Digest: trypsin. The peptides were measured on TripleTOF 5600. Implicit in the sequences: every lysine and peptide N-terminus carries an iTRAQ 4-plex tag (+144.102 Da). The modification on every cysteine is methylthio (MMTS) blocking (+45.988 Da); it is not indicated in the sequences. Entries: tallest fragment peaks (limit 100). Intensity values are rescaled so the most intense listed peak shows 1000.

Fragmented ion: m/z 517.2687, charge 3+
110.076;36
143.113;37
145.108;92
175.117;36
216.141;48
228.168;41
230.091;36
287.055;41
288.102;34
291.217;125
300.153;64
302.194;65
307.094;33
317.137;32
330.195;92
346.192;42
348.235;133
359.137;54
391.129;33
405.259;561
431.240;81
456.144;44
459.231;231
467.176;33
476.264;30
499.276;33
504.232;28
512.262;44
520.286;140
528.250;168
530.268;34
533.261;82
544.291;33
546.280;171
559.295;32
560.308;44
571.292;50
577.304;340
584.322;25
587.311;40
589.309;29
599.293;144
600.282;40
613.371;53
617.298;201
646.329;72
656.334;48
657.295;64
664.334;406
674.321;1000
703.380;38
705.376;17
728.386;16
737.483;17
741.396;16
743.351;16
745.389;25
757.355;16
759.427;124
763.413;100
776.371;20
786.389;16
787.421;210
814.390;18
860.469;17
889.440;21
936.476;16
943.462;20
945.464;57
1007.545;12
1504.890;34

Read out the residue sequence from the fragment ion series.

The precursor ion (m/z 517.2687, charge 3+) has a neutral mass of 1548.784 Da.

Start at 19.018 (water plus a proton) and follow the y series from the C-terminus:
y1 291.217: +272.199 = K(+144.10)
y2 348.235: +57.018 = G
y3 405.259: +57.024 = G
y4 520.286: +115.027 = D
y5 577.304: +57.018 = G
y6 664.334: +87.030 = S
y7 763.413: +99.079 = V
Final y -> MH+: 786.38 = an open gap

b ladder from the N-terminus, baseline proton = 1.007:
b2 330.195: +329.188 = a gap that could be A + N, or G + Q, after taking off the terminal +144.10
b3 459.231: +129.036 = E
b5 617.298: +158.067 = a gap that could be A + S, or G + T
b6 674.321: +57.023 = G
b7 787.421: +113.100 = L/I

Putting the steps together: [329.188]E[158.067]GLVSGDGGK. This is not a full sequence. L is written for L/I.

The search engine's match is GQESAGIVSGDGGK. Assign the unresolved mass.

(+144.10)-GQ weighs 329.182, for the gap of 329.188.
SA weighs 158.069, for the gap of 158.067.
Whole peptide: calculated 1548.799 Da, measured 1548.784.

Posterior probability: 0.99
Explained peaks:
145.108,whole tag
291.217,y1
302.194,a2
330.195,b2
348.235,y2
405.259,y3
431.240,a3
459.231,b3
520.286,y4
528.250,b4-18
559.295,y5-18
577.304,y5
589.309,a5
599.293,b5-18
600.282,b5-17
617.298,b5
646.329,y6-18
657.295,b6-17
664.334,y6
674.321,b6
745.389,y7-18
763.413,y7
787.421,b7